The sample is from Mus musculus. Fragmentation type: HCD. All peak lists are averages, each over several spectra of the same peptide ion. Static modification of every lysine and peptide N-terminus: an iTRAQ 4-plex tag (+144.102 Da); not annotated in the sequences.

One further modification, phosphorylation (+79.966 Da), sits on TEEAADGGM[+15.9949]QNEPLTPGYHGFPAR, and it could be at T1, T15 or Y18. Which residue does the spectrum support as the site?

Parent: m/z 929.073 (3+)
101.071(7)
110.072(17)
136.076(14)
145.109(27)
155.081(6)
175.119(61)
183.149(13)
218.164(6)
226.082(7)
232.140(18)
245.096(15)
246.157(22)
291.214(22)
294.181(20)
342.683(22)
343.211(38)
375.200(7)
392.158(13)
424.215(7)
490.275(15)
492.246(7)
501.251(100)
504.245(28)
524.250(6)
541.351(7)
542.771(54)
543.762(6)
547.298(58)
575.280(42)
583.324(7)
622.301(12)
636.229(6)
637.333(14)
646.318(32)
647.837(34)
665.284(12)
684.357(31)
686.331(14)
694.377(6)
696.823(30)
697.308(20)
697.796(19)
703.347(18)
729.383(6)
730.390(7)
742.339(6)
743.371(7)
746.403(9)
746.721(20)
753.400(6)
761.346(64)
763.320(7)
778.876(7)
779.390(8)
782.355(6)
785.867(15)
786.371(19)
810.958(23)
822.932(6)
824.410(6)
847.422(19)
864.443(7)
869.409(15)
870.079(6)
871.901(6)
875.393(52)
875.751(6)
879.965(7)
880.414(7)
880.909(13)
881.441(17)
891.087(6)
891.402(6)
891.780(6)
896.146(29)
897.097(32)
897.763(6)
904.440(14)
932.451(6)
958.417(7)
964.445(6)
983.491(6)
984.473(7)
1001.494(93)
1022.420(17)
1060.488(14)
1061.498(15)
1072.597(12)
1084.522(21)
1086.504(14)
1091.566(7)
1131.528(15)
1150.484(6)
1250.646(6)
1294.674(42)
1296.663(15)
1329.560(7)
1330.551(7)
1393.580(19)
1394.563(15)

Compatible with y9(2+) at 501.251, y7 at 847.422 and y9 at 1001.494: T15. Not compatible: Y18. b4 at 575.280, b6 at 761.346 and b8 at 875.393 will fit T15 but will not fit T1. The site is T15, and the peptide is written TEEAADGGM[+15.9949]QNEPLT[+79.9663]PGYHGFPAR.

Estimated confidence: high
Marked peaks:
101.071  immonium Q
110.072  immonium H
136.076  immonium Y
145.109  cleaved tag
155.081  PG internal
175.119  y1
218.164  a1
246.157  b1
342.683  y6(2+)
343.211  y3
375.200  b2
392.158  PLT[+79.9663] internal
424.215  y7(2+)
490.275  y4
501.251  y9(2+)
504.245  b3
542.771  y10-H3PO4(2+)
547.298  y5
575.280  b4
646.318  b5
647.837  y12-H3PO4(2+)
684.357  y6
696.823  y12(2+)
761.346  b6
847.422  y7
875.393  b8
904.440  y8
958.417  b9-CH4SO
984.473  y9-NH3
1001.494  y9
1022.420  b9
1084.522  y10-H3PO4
1150.484  b10
1294.674  y12-H3PO4
1329.560  b12-CH4SO
1330.551  b12-CH4SO isotope
1393.580  b12
1394.563  b12 isotope